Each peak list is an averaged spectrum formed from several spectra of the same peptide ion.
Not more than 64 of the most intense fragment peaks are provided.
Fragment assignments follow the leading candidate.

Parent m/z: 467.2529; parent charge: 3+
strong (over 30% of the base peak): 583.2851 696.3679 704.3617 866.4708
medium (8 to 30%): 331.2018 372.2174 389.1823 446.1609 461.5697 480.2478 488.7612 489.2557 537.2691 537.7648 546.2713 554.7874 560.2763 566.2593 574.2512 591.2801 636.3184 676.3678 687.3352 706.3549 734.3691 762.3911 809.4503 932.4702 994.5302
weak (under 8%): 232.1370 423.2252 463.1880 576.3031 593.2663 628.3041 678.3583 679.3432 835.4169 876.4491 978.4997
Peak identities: 232.14 (y2); 331.20 (y3); 583.29 (y5); 696.37 (y6); 809.45 (y7); 866.47 (y8); 994.53 (y9); 554.79 (y10(2+)); 636.32 (y11(2+)); 591.28 (b5); 704.36 (b6); 932.47 (b8); 566.26 (y5-NH3); 678.36 (y6-H2O); 679.34 (y6-NH3); 488.76 (y9-H2O(2+)); 489.26 (y9-NH3(2+)); 546.27 (y10-NH3(2+)); 574.25 (b5-NH3); 687.34 (b6-NH3); 676.37 (a6); 461.57 (prec-NH3(3+)); 463.19 (int. YNQG)
Call: KYNQGLIDHVGR
Confidence in the match: very high, 99%
Lower-ranked matches: n/a
Molecular formula: C61H98N20O18 | Intensity explained: 77% | Cleavages seen: 10 of 11

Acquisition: Material from Zea mays was analysed. Fragmented by CID.